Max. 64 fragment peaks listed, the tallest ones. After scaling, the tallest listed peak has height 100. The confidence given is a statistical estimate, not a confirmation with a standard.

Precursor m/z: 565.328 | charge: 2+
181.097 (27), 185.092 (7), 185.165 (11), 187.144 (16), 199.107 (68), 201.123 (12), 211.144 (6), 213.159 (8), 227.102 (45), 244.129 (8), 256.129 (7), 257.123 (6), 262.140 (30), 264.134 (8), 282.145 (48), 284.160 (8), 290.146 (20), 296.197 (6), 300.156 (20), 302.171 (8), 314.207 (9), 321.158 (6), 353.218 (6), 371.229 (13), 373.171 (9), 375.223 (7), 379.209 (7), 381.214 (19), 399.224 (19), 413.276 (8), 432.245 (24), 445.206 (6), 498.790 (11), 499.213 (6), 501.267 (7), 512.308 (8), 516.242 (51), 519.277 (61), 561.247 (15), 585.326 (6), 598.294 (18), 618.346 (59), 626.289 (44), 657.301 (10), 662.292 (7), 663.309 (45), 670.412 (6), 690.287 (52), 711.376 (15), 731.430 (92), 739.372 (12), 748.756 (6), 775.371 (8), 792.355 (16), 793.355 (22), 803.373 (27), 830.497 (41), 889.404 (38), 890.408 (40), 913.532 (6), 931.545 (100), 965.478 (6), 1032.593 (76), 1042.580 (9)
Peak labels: 262.140: y2, 375.223: y3, 432.245: y4, 519.277: y5, 618.346: y6, 731.430: y7, 830.497: y8, 931.545: y9, 1032.593: y10, 199.107: b2, 300.156: b3, 399.224: b4, 512.308: b5, 244.129: y2-18, 501.267: y5-18, 913.532: y9-18, 181.097: b2-18, 282.145: b3-18, 381.214: b4-18, 371.229: a4, 185.165: int(VL-28), 201.123: int(TV), 213.159: int(VL), 284.160: int(TTV-18), 296.197: int(TVL-18), 302.171: int(TTV), 314.207: int(TVL), 373.171: int(SGID), 413.276: int(TVLV)
Top candidate: PTTVLVSGIDK
Probability: 0.99
Share of listed intensity explained: 57% | Protein: Large ribosomal subunit protein uL6 (rplF, Q8KAI6) | Residues whose order the peaks leave open: D10-K11

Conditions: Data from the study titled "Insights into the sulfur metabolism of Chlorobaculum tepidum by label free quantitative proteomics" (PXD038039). The sample derives from Chlorobaculum tepidum TLS. The sample: material: whole cell lysate; time: 20 hours post incubation. Digestion enzyme: trypsin. MS2 fragmentation method: HCD.